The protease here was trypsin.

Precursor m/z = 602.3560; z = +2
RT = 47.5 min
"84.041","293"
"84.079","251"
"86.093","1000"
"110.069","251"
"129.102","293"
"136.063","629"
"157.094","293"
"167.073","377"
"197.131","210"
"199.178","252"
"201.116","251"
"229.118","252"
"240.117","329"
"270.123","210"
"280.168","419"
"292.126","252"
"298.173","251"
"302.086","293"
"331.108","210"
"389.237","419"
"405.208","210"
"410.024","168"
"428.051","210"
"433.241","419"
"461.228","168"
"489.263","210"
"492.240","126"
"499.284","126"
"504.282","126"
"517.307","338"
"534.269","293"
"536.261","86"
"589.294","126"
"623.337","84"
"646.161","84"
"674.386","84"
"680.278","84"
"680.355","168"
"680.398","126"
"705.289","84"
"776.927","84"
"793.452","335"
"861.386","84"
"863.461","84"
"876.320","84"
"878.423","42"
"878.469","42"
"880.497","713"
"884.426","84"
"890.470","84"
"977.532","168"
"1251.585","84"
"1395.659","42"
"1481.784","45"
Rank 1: LLPSLYQLEK
ID confidence: 0.99
Formula: C57H94N12O16
Theoretical neutral mass: 1202.6911 Da
Intensity explained: 46%
Bond coverage: 6 of 9
Peak identities: 84.079 immonium K-NH3, 86.093 a1, 129.102 y1-H2O, 199.178 a2, 280.168 int. LPS-H2O, 298.173 int. LPS, 389.237 y3, 405.208 int. LYQ, 489.263 y8(2+), 492.240 int. SLYQ, 499.284 y4-H2O, 517.307 y4, 589.294 int. PSLYQ, 680.355 y5, 793.452 y6, 863.461 y7-NH3, 880.497 y7, 977.532 y8